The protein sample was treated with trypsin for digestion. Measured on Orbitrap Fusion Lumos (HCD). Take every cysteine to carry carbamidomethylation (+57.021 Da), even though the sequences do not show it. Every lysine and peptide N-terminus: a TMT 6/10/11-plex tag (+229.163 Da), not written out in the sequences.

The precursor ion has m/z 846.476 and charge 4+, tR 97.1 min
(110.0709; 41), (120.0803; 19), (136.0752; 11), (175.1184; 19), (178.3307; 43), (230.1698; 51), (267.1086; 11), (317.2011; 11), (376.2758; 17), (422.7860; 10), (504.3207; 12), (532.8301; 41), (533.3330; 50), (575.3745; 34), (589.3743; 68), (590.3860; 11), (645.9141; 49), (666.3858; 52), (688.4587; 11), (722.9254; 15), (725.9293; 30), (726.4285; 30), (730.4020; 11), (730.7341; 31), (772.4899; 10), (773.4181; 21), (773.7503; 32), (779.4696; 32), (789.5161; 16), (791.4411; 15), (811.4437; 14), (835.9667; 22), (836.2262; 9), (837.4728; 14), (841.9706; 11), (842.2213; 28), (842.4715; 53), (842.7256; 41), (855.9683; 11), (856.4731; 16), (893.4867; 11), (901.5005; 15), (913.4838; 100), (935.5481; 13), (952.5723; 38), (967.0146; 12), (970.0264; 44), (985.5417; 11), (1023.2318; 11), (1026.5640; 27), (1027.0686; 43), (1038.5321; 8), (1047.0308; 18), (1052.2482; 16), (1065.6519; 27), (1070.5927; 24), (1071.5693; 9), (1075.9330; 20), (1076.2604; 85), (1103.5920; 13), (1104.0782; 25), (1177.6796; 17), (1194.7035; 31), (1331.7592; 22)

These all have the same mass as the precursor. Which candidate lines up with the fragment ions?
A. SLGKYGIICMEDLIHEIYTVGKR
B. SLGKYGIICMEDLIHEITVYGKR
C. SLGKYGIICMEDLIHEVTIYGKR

The peptide is SLGKYGIICMEDLIHEIYTVGKR (A). Compare the matched b and y ions: 30 for A, 28 for B and 27 for C.

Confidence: very high
Ions assigned: 110.0709 [Imm-H] | 136.0752 [Imm-Y] | 175.1184 [y1] | 230.1698 [intact tag] | 267.1086 [internal HE] | 317.2011 [b1] | 422.7860 [b4^2] | 504.3207 [b5^2] | 532.8301 [b6^2] | 533.3330 [y7^2] | 589.3743 [b7^2] | 645.9141 [b8^2] | 666.3858 [y9^2] | 688.4587 [y4] | 722.9254 [y10^2] | 725.9293 [b9^2] | 726.4285 [b9^2 isotope] | 730.4020 [b15^3] | 772.4899 [y5-17] | 773.4181 [b16^3] | 773.7503 [y17^3] | 779.4696 [y11^2] | 789.5161 [y5] | 791.4411 [b10^2] | 841.9706 [precursor-18^4] | 842.2213 [precursor-17^4] | 842.4715 [precursor-17^4 isotope] | 842.7256 [precursor-17^4 2nd isotope] | 855.9683 [b11^2] | 856.4731 [b11^2 isotope] | 901.5005 [y13^2] | 913.4838 [b12^2] | 935.5481 [y6-17] | 952.5723 [y6] | 967.0146 [y14^2] | 970.0264 [b13^2] | 1026.5640 [b14^2] | 1027.0686 [b14^2 isotope] | 1038.5321 [y15-17^2] | 1047.0308 [y15^2] | 1065.6519 [y7] | 1103.5920 [y16^2] | 1177.6796 [y8-17] | 1194.7035 [y8] | 1331.7592 [y9]